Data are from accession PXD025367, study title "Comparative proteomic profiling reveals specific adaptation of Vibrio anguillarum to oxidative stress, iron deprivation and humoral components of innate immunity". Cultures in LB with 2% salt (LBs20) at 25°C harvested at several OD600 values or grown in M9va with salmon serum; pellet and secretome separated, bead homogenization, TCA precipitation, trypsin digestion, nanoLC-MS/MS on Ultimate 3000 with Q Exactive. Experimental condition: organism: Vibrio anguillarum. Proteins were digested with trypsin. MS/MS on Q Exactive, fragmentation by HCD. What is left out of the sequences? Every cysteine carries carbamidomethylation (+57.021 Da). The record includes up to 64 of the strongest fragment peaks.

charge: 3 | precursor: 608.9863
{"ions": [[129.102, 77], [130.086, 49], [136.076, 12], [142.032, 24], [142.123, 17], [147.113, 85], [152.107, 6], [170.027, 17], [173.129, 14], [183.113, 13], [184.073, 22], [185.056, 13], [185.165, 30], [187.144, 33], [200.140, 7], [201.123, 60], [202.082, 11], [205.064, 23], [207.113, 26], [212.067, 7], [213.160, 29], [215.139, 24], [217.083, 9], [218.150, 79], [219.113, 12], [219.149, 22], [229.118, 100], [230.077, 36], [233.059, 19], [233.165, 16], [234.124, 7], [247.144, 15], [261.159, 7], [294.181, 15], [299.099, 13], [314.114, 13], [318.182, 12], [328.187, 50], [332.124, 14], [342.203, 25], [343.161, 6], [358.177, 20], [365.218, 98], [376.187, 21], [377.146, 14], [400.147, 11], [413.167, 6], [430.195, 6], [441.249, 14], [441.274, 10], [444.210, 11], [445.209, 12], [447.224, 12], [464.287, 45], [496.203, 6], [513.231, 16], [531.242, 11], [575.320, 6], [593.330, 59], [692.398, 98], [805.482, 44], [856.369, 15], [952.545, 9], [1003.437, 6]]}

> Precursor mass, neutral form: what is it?
(m/z − 1.00728) × 3 = 1823.937 Da.

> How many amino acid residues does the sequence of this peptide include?
Its length is 16 residues.

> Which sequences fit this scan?
LTDNSLDNFLVEVFAK
Posterior probability: 0.99
Runners-up: none

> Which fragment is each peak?
y1-H2O 129.102
y1-NH3 130.086
y1 147.113
y3²⁺ 183.113
NS-H2O internal 184.073
LV-CO internal 185.165
a2 187.144
y2-H2O 200.140
y2-NH3 201.123
NS internal 202.082
LV internal 213.160
b2 215.139
TD internal 217.083
y2 218.150
FA internal 219.113
VF-CO internal 219.149
LD internal 229.118
DN internal 230.077
FL-CO internal 233.165
VF internal 247.144
FL internal 261.159
VFA internal 318.182
VEV internal 328.187
LVE internal 342.203
LDN internal 343.161
EVF-H2O internal 358.177
y3 365.218
EVF internal 376.187
DNF internal 377.146
DNSL internal 430.195
LVEV internal 441.274
b4 444.210
EVFA internal 447.224
y4 464.287
b5-H2O 513.231
b5 531.242
y5-H2O 575.320
y5 593.330
y6 692.398
y7 805.482
b8-NH3 856.369
y8 952.545
b9-NH3 1003.437

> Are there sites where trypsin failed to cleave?
The peptide contains none.